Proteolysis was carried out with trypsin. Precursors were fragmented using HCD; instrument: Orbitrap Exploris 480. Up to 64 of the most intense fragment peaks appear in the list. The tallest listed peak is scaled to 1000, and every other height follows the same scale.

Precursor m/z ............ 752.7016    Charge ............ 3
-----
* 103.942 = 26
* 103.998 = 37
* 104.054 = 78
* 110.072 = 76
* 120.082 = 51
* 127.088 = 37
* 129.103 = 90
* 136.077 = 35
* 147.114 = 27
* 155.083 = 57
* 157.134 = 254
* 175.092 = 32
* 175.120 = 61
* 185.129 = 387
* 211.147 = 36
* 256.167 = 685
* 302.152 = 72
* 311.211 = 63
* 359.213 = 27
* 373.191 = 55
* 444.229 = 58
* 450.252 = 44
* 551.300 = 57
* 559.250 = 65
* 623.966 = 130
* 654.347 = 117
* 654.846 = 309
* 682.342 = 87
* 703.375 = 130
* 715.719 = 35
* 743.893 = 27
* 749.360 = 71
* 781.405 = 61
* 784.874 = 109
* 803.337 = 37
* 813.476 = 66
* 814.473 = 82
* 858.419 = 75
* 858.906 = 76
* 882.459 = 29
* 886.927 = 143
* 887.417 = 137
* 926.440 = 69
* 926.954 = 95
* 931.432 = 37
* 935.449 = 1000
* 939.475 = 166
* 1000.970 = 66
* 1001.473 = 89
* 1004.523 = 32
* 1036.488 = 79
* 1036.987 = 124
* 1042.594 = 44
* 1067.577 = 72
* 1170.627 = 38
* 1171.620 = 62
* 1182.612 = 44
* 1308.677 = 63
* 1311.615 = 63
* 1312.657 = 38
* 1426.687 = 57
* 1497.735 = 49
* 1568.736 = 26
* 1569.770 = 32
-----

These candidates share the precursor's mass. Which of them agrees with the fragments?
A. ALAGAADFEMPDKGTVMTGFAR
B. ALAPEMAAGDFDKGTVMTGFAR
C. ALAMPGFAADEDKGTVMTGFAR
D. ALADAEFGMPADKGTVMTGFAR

C fits best.

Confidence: near certain, 99%
Annotation: 104.054 -> M immonium, 120.082 -> F immonium, 127.088 -> internal PG-CO, 155.083 -> internal PG, 157.134 -> a2, 175.120 -> y1, 185.129 -> b2, 256.167 -> b3, 302.152 -> internal PGF, 373.191 -> internal PGFA, 444.229 -> internal PGFAA, 450.252 -> y4, 551.300 -> y5, 682.342 -> y6, 749.360 -> y14^2, 781.405 -> y7, 784.874 -> y15^2, 858.419 -> y16^2, 882.459 -> y8, 886.927 -> y17^2, 926.440 -> y18-H2O^2, 926.954 -> y18-NH3^2, 935.449 -> y18^2, 939.475 -> y9, 1000.970 -> y19^2, 1001.473 -> y19^2 isotope, 1036.488 -> y20^2, 1036.987 -> y20^2 isotope, 1067.577 -> y10, 1182.612 -> y11, 1311.615 -> y12, 1426.687 -> y13, 1497.735 -> y14, 1568.736 -> y15